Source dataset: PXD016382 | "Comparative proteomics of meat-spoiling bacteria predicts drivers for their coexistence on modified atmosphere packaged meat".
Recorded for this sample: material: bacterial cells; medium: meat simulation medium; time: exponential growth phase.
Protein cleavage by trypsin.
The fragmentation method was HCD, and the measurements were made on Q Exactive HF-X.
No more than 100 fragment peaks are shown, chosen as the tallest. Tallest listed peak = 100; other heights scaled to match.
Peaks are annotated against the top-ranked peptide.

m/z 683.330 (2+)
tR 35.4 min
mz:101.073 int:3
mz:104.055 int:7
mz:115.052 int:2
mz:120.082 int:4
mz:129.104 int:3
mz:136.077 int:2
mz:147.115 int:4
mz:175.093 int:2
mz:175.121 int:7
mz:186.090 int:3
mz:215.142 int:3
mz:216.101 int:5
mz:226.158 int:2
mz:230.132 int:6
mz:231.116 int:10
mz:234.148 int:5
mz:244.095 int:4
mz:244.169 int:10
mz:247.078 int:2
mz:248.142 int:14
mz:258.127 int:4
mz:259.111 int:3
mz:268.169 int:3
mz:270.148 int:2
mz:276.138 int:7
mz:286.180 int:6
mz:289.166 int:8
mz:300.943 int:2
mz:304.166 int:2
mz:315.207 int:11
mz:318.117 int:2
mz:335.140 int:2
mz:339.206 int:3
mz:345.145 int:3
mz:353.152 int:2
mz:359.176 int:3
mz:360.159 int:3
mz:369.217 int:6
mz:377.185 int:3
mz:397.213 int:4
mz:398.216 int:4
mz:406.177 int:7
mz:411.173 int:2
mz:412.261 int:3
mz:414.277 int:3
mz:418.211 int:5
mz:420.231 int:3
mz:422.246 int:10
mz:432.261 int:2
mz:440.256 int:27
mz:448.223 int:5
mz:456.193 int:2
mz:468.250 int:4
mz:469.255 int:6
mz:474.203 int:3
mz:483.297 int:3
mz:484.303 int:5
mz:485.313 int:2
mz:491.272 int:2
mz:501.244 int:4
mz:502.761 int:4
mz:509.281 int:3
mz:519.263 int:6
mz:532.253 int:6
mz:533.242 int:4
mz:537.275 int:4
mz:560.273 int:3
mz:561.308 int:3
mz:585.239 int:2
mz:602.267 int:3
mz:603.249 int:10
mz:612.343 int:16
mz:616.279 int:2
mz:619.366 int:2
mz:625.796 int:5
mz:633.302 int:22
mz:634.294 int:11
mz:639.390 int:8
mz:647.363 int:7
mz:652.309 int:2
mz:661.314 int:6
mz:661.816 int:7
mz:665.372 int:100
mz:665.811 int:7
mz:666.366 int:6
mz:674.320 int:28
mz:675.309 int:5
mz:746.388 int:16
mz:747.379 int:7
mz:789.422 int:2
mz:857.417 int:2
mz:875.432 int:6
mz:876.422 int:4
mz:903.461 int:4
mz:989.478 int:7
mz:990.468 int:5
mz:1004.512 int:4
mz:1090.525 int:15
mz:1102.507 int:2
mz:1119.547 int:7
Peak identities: {"101.073": "a1", "120.082": "imm F", "175.121": "y1", "248.142": "a2", "258.127": "b2-18", "259.111": "b2-17", "276.138": "b2", "289.166": "y2", "345.145": "internal TNE", "359.176": "b3-18", "360.159": "b3-17", "377.185": "b3", "418.211": "y3", "474.203": "b4-17", "532.253": "y4", "602.267": "b5-18", "603.249": "b5-17", "616.279": "y5-17", "633.302": "y5", "674.320": "precursor-18^2", "746.388": "y6", "857.417": "y7-18", "875.432": "y7", "989.478": "y8", "1090.525": "y9"}
Best match: QFTNEITNENR (prob. 99%)
Formula: C56H88N18O22 | Calculated mass: 1364.6321 Da | Share of listed intensity explained: 29% | Cleavages seen: 9 of 10 | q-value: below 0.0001 | Measured neutral mass: 1364.645 Da | Order not shown by the fragments: Q1-F2